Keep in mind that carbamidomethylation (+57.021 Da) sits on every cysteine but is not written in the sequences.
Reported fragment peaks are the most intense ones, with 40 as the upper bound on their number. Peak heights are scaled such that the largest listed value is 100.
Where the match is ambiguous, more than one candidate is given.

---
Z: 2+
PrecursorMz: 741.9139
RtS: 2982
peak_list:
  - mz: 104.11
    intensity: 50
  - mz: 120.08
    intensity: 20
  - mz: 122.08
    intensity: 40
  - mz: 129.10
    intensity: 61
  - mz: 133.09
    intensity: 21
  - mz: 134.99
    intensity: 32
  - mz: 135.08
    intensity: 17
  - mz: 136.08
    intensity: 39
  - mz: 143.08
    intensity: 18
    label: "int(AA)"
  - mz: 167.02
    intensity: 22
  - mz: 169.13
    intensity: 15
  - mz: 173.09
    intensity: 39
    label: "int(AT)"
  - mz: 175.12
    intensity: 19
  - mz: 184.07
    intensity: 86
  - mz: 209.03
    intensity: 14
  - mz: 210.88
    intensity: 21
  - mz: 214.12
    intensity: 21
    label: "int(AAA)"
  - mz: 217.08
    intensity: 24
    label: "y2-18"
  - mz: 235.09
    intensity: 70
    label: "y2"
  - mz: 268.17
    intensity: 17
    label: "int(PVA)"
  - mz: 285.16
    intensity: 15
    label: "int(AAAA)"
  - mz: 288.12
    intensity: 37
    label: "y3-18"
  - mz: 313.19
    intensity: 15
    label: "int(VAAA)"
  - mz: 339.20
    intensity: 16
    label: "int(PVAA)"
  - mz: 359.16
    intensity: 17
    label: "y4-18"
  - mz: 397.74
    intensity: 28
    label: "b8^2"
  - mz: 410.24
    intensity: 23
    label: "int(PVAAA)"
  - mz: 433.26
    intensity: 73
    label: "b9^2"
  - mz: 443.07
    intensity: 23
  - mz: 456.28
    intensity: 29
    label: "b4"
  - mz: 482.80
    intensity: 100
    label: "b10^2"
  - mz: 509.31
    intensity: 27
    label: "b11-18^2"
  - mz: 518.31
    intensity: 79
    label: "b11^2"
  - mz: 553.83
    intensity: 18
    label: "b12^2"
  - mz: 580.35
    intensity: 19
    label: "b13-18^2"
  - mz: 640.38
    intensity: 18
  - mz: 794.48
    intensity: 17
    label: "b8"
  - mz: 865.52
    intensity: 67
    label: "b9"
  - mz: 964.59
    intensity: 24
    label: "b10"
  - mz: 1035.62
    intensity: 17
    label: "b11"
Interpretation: KVDLPVAAAVAAAATD (0.90)
Calculated mass: 1481.8090 Da
Error: +2.9 ppm
Share of listed intensity explained: 62%
Cleavages seen: 7 of 15
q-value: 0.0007
Residues whose order the peaks leave open: K1-L4, P5-A8, T15-D16

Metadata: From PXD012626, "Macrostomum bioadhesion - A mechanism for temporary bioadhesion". organism=Macrostomum lignano. Recorded for this sample: strain: DV1. Proteins were digested with trypsin. The instrument was Q Exactive, and the fragmentation method was HCD.